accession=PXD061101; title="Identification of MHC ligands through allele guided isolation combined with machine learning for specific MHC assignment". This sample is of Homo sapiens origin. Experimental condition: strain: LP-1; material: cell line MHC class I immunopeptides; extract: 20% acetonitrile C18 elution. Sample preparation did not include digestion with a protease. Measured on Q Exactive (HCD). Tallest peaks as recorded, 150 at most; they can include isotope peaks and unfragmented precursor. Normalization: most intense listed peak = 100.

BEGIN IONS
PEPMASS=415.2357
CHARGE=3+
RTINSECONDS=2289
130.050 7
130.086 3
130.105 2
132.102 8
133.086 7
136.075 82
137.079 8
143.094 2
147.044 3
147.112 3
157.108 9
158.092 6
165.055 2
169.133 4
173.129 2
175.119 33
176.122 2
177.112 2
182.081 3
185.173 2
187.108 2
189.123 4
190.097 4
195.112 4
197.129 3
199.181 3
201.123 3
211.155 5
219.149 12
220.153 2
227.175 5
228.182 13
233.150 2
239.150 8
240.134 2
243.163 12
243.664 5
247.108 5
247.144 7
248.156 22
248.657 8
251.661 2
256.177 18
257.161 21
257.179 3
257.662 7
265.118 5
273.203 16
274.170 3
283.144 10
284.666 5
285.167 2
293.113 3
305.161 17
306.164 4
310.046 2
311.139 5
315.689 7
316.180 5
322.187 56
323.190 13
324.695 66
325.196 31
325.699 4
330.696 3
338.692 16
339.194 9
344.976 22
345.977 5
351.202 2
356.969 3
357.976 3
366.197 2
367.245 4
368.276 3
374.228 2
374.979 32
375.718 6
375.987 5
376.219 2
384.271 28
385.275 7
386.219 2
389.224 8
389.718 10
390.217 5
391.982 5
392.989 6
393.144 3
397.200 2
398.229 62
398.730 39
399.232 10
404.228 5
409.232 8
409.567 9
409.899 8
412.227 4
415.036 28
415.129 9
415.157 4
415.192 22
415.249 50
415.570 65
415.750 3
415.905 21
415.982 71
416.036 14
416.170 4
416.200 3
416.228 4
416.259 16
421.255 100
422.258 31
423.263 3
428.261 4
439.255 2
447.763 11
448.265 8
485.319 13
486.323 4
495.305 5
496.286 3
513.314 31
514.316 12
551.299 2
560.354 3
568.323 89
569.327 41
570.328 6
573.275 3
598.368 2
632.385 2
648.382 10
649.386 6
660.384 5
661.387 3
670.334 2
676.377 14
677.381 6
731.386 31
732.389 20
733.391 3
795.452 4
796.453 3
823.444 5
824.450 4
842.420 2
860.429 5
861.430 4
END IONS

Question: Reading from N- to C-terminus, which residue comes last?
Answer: R = arginine.

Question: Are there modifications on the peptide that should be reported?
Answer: No modifications to list.

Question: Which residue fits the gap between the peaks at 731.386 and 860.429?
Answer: A gap of 129.043 fits glutamate (E), residue mass 129.043.

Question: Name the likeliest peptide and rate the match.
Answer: RVKEYFVFR, confident

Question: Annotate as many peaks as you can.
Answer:
136.075,imm. Y
137.079,imm. Y isotope
157.108,y1-H2O
158.092,y1-NH3
175.119,y1
176.122,y1 isotope
219.149,internal FV-CO
220.153,internal FV-CO isotope
228.182,a2
239.150,b2-NH3
247.144,internal FV
248.156,b4-H2O++
248.657,b4-H2O++ isotope
256.177,b2
257.161,b4++
257.179,b2 isotope
257.662,b4++ isotope
265.118,internal EY-CO
283.144,internal YF-CO
284.666,y4++
285.167,y4++ isotope
293.113,internal EY
305.161,y2-NH3
306.164,y2-NH3 isotope
311.139,internal YF
322.187,y2
323.190,y2 isotope
338.692,b5++
339.194,b5++ isotope
366.197,y5++
367.245,b3-NH3
384.271,b3
385.275,b3 isotope
404.228,y3-NH3
409.232,precursor-H2O+++
409.567,precursor-H2O+++ isotope
409.899,precursor-H2O+++ 2nd isotope
412.227,b6++
421.255,y3
422.258,y3 isotope
423.263,y3 2nd isotope
485.319,a4
486.323,a4 isotope
495.305,b4-H2O
496.286,b4-NH3
513.314,b4
514.316,b4 isotope
551.299,y4-NH3
568.323,y4
569.327,y4 isotope
570.328,y4 2nd isotope
648.382,a5
649.386,a5 isotope
676.377,b5
677.381,b5 isotope
731.386,y5
732.389,y5 isotope
733.391,y5 2nd isotope
795.452,a6
796.453,a6 isotope
823.444,b6
824.450,b6 isotope
842.420,y6-H2O
860.429,y6
861.430,y6 isotope

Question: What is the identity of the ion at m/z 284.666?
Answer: m/z 284.666 is due to y4++, that is, the last 4 residues (FVFR), charge 2+.

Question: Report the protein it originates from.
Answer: Tumor protein p63-regulated gene 1-like protein (TPRG1L, Q5T0D9), residues 59 to 67.

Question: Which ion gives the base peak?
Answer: The signal at m/z 421.255 corresponds to y3, namely the last 3 residues (VFR), charge 1+.

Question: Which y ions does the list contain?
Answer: y1, y2, y3, y4, y5 and y6.